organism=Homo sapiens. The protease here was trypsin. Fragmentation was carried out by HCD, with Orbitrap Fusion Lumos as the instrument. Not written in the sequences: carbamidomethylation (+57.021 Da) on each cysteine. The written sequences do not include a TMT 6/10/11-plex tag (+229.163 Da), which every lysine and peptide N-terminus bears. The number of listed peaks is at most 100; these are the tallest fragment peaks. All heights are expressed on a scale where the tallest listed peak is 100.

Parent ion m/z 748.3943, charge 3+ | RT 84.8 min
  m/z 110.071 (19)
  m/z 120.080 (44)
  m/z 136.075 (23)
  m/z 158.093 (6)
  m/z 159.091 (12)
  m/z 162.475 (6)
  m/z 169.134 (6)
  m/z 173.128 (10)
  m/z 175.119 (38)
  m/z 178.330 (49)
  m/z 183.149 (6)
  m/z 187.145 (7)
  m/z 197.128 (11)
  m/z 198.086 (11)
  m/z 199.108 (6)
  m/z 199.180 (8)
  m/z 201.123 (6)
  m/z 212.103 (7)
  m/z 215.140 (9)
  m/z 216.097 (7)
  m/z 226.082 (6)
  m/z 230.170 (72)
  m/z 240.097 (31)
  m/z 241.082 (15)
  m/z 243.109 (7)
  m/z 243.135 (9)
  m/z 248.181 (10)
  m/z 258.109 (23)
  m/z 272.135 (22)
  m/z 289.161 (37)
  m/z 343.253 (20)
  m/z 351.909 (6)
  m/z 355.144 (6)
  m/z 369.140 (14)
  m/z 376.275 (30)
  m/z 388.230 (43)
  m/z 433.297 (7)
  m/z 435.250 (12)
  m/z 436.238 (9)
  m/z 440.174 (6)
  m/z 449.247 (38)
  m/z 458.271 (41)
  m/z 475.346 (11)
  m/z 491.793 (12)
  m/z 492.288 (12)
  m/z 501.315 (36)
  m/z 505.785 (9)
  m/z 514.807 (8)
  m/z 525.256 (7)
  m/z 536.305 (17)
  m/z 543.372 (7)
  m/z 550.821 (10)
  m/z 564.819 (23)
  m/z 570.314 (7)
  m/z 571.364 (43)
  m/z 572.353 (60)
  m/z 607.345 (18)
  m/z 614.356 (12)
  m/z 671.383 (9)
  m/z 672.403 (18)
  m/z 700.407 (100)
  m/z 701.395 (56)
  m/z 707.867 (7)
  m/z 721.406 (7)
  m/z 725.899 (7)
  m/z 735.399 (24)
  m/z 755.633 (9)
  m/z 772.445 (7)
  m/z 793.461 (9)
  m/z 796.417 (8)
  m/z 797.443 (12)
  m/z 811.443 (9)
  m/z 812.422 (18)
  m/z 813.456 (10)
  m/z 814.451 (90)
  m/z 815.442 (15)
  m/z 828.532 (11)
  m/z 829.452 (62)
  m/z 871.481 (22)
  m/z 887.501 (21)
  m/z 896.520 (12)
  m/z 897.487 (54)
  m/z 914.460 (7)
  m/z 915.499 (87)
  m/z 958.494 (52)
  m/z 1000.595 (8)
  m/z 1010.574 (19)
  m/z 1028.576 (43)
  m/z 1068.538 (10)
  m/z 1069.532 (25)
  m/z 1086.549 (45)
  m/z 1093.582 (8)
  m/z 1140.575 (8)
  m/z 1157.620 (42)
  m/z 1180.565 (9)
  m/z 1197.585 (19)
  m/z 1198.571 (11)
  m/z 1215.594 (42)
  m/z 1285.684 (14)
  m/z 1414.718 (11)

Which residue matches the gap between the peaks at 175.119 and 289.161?
Between the peaks lies a gap of 114.042, matching asparagine (N), for which the residue mass is 114.043.

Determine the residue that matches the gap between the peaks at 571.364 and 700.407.
The residue matching the gap of 129.043 is glutamate (E), residue mass 129.043.

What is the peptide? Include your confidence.
IDLENTLEQEQEALVNR - 99%

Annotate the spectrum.
700.407 (b4), 814.451 (b5), 915.499 (b6), 230.170 (cleaved tag), 829.452 (y7), 572.353 (y5), 701.395 (y6), 897.487 (b6-18), 958.494 (y8), 1086.549 (y9), 571.364 (b3), 1028.576 (b7), 388.230 (y3), 1157.620 (b8), 1215.594 (y10), 175.119 (y1), 289.161 (y2), 501.315 (y4), 240.097 (int(EQ-18)), 1069.532 (y9-17), 258.109 (int(EQ)), 272.135 (y2-17), 887.501 (a6), 343.253 (b1), 1010.574 (b7-18), 1197.585 (y10-18), 812.422 (y7-17), 1285.684 (b9), 197.128 (int(TL-18)), 1198.571 (y10-17), 198.086 (int(NT-18)), 1414.718 (b10), 1068.538 (y9-18), 811.443 (y7-18), 215.140 (int(TL)), 243.135 (int(LE)), 543.372 (a3), 187.145 (int(TL-28)), 216.097 (int(NT)), 158.093 (y1-17)

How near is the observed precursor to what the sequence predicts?
That is an error of -1.5 ppm, since the calculated m/z is 748.3954.

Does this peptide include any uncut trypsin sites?
Zero.